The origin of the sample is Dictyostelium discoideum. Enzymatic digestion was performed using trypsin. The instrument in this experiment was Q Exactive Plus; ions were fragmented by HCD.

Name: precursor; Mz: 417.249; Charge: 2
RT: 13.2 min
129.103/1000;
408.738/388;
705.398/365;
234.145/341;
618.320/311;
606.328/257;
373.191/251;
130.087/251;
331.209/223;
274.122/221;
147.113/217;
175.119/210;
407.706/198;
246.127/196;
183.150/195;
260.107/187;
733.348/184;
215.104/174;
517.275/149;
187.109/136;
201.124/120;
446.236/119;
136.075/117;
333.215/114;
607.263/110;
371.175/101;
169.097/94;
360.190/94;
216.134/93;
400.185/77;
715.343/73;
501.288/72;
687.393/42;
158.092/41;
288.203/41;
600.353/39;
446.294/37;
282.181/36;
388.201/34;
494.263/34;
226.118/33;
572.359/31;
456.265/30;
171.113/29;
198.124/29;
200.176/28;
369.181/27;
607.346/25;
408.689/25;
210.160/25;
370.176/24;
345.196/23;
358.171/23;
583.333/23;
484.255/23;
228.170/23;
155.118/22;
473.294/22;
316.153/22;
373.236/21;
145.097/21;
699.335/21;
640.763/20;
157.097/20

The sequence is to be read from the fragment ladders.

The neutral mass calculated from the precursor m/z 417.249 and charge 2+ is 832.483 Da.

Reading the y ions from the C-terminus, with water plus a proton (19.018) as the start:
y1 147.113: +128.095 = K
y2 234.145: +87.032 = S
y3 333.215: +99.070 = V
y4 446.294: +113.079 = L/I
y5 606.328: +160.034 = C(+57.02)
y6 705.398: +99.070 = V
The whole peptide (MH+) lies 128.09 above the last y ion, matching K

Here is the b series, read from the N-terminus and starting from a proton (1.007):
b2 228.170: +227.163 = maybe K + V; order not shown
b3 388.201: +160.031 = C(+57.02)
b4 501.288: +113.087 = L/I
b5 600.353: +99.065 = V
b6 687.393: +87.040 = S
Interval from the last b ion to the full peptide (MH+ less H2O): 128.09 = K

Sequence matched: KVC(+57.02)LVSK (theoretical mass 832.484 Da). These steps cannot tell L from I.

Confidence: 99%
Identified fragments: 129.103 is y1-H2O | 130.087 is y1-NH3 | 147.113 is y1 | 200.176 is a2 | 210.160 is b2-H2O | 216.134 is y2-H2O | 228.170 is b2 | 234.145 is y2 | 333.215 is y3 | 371.175 is b3-NH3 | 373.191 is VC(+57.02)L internal | 388.201 is b3 | 408.738 is precursor-NH3++ | 446.294 is y4 | 473.294 is a4 | 484.255 is b4-NH3 | 501.288 is b4 | 572.359 is a5 | 583.333 is b5-NH3 | 600.353 is b5 | 606.328 is y5 | 687.393 is b6 | 705.398 is y6